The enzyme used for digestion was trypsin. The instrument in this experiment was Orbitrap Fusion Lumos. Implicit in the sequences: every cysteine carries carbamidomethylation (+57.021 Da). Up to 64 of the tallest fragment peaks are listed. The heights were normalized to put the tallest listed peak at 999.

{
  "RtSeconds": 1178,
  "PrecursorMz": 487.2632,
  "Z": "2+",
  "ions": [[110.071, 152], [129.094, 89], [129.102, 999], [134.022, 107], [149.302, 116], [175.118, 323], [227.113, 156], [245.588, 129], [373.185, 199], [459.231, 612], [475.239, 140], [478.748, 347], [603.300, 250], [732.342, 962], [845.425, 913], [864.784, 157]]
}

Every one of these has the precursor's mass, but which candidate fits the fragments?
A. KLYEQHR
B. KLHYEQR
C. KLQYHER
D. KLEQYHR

D
The b and y ion matches total 3 for A, 3 for B, 3 for C and 5 for D.

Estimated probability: 0.99
Assigned peaks:
ion	m/z
imm H	110.071
y1	175.118
y3	475.239
precursor-NH3(2+)	478.748
y4	603.300
y5	732.342
y6	845.425